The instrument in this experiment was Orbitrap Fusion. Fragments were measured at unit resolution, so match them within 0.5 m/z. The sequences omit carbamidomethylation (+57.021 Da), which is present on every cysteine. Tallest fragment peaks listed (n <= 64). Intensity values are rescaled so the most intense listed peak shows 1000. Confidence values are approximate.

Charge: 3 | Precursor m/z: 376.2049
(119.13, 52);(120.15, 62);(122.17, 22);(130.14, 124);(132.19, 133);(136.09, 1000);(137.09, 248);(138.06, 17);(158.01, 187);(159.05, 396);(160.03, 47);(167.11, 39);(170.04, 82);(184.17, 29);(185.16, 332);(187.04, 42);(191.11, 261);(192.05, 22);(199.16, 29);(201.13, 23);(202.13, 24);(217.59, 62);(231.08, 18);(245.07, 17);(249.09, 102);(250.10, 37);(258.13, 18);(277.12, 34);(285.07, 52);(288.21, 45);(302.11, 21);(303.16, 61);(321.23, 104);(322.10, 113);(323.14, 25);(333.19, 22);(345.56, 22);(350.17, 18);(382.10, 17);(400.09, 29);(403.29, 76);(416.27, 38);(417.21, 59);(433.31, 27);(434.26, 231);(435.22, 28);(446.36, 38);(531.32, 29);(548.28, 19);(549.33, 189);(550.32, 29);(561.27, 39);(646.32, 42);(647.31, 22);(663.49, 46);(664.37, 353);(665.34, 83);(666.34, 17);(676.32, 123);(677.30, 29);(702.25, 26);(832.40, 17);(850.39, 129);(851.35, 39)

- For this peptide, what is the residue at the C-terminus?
  Residue: arginine (R).

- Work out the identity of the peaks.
  immonium Y 136.09, immonium W 159.05, y5 664.37, y1 185.16, y3 434.26, y4 549.33, y6 850.39, y2 321.23, a2 249.09, y5 M+1 665.34, y5-H2O 646.32, y1-H2O 167.11, y6 M+1 851.35, y3-H2O 416.27, b2 277.12, y4 M+1 550.32, y4-H2O 531.32

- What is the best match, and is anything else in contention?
  LYWDDLK[Label:13C(6)15N(2)]R[Label:13C(6)15N(4)], 99%

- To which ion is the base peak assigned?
  Identity of m/z 136.09: immonium Y - the immonium ion of tyrosine.

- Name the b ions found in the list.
  b2.

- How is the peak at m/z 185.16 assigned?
  The peak at m/z 185.16 is the ion y1, which here means the last residue (R), charge 1+.